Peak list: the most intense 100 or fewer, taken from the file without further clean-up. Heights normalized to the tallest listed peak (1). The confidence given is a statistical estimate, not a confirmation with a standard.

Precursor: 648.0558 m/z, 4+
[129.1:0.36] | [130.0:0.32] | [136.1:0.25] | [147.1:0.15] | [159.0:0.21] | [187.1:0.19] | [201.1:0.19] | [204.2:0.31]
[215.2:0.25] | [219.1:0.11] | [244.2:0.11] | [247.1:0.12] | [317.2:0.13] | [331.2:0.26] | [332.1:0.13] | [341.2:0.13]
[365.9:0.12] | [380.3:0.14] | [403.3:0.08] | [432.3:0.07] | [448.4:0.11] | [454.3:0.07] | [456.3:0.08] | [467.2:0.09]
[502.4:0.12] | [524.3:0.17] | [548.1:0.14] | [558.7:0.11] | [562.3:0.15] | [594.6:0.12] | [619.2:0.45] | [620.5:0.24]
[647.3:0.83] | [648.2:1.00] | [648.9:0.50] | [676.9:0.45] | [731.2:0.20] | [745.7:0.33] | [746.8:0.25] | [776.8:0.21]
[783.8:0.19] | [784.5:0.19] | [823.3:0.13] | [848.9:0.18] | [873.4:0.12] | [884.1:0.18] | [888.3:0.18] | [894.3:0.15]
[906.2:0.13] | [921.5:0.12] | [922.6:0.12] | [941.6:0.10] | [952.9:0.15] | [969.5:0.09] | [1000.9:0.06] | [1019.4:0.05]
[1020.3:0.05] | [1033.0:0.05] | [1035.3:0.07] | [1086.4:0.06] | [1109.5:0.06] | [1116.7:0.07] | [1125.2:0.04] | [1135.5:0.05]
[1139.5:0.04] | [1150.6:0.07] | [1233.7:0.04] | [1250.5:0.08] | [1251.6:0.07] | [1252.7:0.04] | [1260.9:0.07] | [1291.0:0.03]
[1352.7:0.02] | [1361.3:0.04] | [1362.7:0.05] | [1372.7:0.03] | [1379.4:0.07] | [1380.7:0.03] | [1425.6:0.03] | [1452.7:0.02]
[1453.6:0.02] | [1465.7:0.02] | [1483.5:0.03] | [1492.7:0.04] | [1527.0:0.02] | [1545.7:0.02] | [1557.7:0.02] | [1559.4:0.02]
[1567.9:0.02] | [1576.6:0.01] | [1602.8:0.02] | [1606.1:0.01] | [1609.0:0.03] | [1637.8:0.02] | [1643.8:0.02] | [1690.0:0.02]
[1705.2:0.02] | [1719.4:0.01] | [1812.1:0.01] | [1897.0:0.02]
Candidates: {"EAVHEAWAEDVDSRVNFAMDIGK": "high, 99%"}
Modified residues: none; Chemical formula: C112H169N31O38S; Calculated mass: 2588.1966 Da; Error: -0.9 ppm; Intensity explained: 26%; Bonds covered: 10 of 22; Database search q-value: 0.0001; Neutral mass: 2588.194 Da; Order not shown by the fragments: E1-A2, V3-H4, E5-W7, D10-S13, R14-M19
Peak labels: 129.1 y1-H2O | 147.1 y1 | 159.0 imm(W) | 201.1 b2 | 204.2 y2 | 219.1 b4++ | 317.2 y3 | 432.3 y4 | 548.1 b5-H2O | 619.2 b11++ or y11++ | 676.9 y12++ or b12++ | 783.8 y14++ | 823.3 b7 | 884.1 y16++ | 894.3 b8 | 969.5 b17-H2O++ | 1150.6 y10

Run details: The analysed material came from Xenopus laevis. Experimental condition: material: egg extract; extract: biotinylated H3.3 N-terminal tail peptide pull-down, streptavidin beads. The proteins were cleaved with trypsin. MS instrument: Orbitrap Fusion | fragmentation: HCD. Low-resolution MS/MS; allow 0.5 m/z on fragment masses.